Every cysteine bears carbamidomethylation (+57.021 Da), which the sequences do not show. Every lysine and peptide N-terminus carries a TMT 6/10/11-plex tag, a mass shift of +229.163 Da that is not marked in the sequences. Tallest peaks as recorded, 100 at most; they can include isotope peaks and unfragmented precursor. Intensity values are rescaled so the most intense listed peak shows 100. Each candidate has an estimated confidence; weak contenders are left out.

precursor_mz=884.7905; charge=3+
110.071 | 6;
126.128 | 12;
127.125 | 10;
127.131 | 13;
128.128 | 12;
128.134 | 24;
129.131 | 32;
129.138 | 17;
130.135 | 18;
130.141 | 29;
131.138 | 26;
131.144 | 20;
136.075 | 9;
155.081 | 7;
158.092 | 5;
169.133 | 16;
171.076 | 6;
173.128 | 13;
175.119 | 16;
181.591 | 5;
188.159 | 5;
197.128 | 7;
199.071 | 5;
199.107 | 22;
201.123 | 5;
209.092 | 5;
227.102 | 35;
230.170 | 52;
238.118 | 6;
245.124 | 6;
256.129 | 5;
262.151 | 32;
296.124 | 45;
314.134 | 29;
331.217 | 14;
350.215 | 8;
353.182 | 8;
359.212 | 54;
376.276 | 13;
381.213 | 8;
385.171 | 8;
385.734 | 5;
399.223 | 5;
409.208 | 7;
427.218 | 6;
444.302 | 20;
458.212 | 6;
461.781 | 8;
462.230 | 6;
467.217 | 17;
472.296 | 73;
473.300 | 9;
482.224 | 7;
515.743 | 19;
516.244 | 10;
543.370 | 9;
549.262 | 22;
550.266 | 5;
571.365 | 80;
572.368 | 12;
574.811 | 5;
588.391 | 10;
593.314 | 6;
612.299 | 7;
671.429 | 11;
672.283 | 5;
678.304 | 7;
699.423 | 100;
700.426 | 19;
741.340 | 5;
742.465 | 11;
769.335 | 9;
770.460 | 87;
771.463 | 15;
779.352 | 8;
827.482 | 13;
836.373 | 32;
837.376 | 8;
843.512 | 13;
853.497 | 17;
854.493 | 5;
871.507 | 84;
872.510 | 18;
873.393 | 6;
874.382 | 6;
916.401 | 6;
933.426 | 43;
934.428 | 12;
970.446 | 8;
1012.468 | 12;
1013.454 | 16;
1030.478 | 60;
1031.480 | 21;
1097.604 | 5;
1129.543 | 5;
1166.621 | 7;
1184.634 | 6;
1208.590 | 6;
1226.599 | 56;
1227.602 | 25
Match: EIVQATPESLEPVPPGTESAESR
P(correct): 99%
PTMs: only the fixed ones
Calculated monoisotopic mass: 2651.3493 Da
Precursor mass error: +0.1 ppm
Matched intensity: 91%
Taxon: Sus scrofa
Stretches of unproven order: P7-E8, L10-E11, A20-E21
Assignments:
126.128,reporter
127.125,reporter
127.131,reporter
128.128,reporter
128.134,reporter
129.131,reporter
129.138,reporter
130.135,reporter
130.141,reporter
131.138,reporter
131.144,reporter
155.081,internal-PG
158.092,y1-NH3
169.133,internal-PV-CO
173.128,internal-SL-CO
175.119,y1
197.128,internal-PV
199.107,internal-TP
201.123,internal-SL
209.092,internal-PE-H2O
227.102,internal-PE
230.170,intact tag
238.118,internal-PGT-H2O
245.124,y2-NH3
256.129,internal-PGT
262.151,y2
296.124,internal-PES-H2O
314.134,internal-PES
331.217,a1
353.182,internal-PPGT
359.212,b1
385.171,internal-PGTE
427.218,internal-PESL
444.302,a2
458.212,y9-H2O(2+)
462.230,y4
467.217,y9(2+)
472.296,b2
473.300,b2 iso1
482.224,internal-PPGTE
515.743,y10(2+)
516.244,y10(2+) iso1
543.370,a3
549.262,y5
550.266,y5 iso1
571.365,b3
572.368,b3 iso1
671.429,a4
678.304,y6
699.423,b4
700.426,b4 iso1
742.465,a5
770.460,b5
771.463,b5 iso1
779.352,y7
836.373,y8
837.376,y8 iso1
843.512,a6
853.497,b6-H2O
854.493,b6-H2O iso1
871.507,b6
872.510,b6 iso1
916.401,y9-NH3
933.426,y9
934.428,y9 iso1
1012.468,y10-H2O
1013.454,y10-NH3
1030.478,y10
1031.480,y10 iso1
1097.604,b8
1129.543,y11
1166.621,b9-H2O
1184.634,b9
1208.590,y12-H2O
1226.599,y12
1227.602,y12 iso1

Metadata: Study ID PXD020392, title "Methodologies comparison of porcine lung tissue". Sample source (organism): Sus scrofa domesticus. The sample: material: lung tissue; tmt mix: control and hydrogen sulfide inhalation lung samples; fraction: fraction 4. The digestion used trypsin. MS instrument: Orbitrap Fusion Lumos | fragmentation: HCD.